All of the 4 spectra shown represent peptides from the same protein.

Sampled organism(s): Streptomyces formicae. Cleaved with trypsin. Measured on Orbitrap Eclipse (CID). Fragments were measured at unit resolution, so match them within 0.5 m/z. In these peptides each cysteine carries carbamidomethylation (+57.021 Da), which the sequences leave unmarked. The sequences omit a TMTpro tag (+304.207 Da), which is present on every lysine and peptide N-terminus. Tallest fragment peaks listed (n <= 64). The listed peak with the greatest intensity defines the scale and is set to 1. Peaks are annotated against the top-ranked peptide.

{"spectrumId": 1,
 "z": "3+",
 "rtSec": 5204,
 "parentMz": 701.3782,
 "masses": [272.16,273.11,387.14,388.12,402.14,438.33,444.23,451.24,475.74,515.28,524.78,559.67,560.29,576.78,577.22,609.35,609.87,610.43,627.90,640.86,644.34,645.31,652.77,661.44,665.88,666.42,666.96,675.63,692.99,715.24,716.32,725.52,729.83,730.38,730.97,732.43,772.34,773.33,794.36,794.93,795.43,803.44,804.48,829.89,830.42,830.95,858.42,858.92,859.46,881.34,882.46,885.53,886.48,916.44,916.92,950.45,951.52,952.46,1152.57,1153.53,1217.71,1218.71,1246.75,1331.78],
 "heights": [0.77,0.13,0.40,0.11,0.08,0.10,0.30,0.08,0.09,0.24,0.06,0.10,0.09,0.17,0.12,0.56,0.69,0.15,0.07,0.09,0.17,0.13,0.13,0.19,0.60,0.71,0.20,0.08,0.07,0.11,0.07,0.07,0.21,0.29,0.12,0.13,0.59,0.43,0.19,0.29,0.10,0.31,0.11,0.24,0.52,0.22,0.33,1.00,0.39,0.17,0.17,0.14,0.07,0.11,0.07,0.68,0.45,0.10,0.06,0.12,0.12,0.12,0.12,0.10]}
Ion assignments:
mz,ion
272.16,y2
387.14,y3
444.23,y4
515.28,y5
644.34,y6
715.24,y7
772.34,y8
885.53,y9
1152.57,y12
576.78,y12^2+
661.44,b4
732.43,b5
803.44,b6
950.45,b7
524.78,b8^2+
559.67,b9^2+
1217.71,b10
609.35,b10^2+
665.88,b11^2+
730.38,b13^2+
794.93,b14^2+
830.42,b15^2+
858.92,b16^2+
916.44,b17^2+
388.12,y3 iso1
716.32,y7 iso1
804.48,b6 iso1
886.48,y9 iso1
951.52,b7 iso1
Likeliest peptide: LGDAAAFPAVLGAEAGDPR
Assignment confidence: 99%

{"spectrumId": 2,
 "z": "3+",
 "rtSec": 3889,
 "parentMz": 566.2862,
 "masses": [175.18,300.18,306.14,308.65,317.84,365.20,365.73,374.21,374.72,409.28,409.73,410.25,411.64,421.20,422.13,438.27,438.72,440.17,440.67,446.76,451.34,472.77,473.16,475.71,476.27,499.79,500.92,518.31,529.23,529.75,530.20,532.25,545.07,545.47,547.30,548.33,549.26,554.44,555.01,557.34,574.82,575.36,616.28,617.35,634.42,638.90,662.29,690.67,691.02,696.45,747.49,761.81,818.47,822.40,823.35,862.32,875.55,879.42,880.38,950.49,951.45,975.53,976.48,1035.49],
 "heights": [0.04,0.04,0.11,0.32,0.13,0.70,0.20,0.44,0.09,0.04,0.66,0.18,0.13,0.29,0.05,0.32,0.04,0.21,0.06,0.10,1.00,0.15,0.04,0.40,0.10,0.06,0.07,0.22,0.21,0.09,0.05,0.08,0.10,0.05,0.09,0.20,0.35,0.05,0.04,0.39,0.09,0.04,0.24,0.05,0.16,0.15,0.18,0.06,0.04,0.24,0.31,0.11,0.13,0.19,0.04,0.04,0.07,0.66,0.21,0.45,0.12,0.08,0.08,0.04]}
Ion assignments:
mz,ion
175.18,y1
306.14,y2
421.20,y3
549.26,y4
662.29,y5
822.40,y6
411.64,y6^2+
879.42,y7
440.17,y7^2+
950.49,y8
475.71,y8^2+
547.30,b2
634.42,b3
317.84,b3^2+
747.49,b4
374.21,b4^2+
818.47,b5
409.73,b5^2+
875.55,b6
438.27,b6^2+
1035.49,b7
518.31,b7^2+
574.82,b8^2+
638.90,b9^2+
696.45,b10^2+
761.81,b11^2+
616.28,b3-H2O
422.13,y3 iso1
823.35,y6 iso1
880.38,y7 iso1
951.45,y8 iso1
Likeliest peptide: NQSLAGCLQDMR
Assignment confidence: 99%

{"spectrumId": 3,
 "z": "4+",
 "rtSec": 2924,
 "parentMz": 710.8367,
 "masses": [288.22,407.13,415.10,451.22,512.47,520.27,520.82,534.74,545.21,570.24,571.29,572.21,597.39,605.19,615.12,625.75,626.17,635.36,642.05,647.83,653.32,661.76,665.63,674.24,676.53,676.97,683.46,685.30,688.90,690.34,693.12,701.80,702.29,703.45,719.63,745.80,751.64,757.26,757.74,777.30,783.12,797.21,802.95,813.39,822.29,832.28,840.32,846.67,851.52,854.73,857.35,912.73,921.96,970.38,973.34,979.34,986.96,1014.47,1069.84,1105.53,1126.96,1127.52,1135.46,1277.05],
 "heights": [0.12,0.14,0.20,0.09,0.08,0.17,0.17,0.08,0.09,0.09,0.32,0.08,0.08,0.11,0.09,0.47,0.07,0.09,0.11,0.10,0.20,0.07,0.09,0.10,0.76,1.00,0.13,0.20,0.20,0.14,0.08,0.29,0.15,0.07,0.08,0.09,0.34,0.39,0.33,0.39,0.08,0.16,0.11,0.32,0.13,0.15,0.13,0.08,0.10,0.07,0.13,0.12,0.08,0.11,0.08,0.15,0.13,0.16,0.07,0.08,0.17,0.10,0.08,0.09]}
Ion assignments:
mz,ion
288.22,y2
571.29,y5
685.30,y6
813.39,y7
1127.52,y10
701.80,y12^2+
520.27,b7^2+
777.30,b12^2+
857.35,b13^2+
921.96,b14^2+
979.34,b15^2+
1014.47,b16^2+
1135.46,b18^2+
1277.05,b21^2+
572.21,y5 iso1
Likeliest peptide: VSHSNPLGNDNNCENAQNPGELR
Assignment confidence: 99%

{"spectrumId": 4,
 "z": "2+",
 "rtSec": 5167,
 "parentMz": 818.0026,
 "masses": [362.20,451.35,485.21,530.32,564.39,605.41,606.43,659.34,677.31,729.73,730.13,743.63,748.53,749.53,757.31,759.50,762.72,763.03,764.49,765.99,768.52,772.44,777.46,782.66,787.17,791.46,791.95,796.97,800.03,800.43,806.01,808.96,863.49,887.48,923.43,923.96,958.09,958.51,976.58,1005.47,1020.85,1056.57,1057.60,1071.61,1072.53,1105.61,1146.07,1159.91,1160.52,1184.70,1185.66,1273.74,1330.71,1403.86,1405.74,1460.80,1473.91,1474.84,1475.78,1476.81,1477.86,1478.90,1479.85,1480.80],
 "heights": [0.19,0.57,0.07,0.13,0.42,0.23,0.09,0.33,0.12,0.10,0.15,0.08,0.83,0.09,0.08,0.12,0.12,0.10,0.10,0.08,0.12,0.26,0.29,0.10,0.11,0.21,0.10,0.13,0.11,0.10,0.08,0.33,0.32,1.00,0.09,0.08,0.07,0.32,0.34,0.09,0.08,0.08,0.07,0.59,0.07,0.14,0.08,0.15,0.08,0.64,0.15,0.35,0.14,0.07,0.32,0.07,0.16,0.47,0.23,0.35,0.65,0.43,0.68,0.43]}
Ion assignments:
mz,ion
451.35,y1
564.39,y2
748.53,y4
863.49,y5
976.58,y6
1105.61,y7
1273.74,y9
362.20,b1
530.32,b3
659.34,b4
772.44,b5
887.48,b6
958.51,b7
1071.61,b8
1184.70,b9
808.96,precursor-H2O^2+
749.53,y4 iso1
1072.53,b8 iso1
1185.66,b9 iso1
Likeliest peptide: GPAELDALLK
Assignment confidence: 99%

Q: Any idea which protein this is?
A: Lipoprotein (KY5_1924c, A0A291Q5Q7).

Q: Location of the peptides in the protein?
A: VSHSNPLGNDNNCENAQNPGELR (93-115), NQSLAGCLQDMR (120-131), GPAELDALLK (160-169), LGDAAAFPAVLGAEAGDPR (245-263).

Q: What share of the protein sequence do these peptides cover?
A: Together they cover 64 out of 357 residues (18%).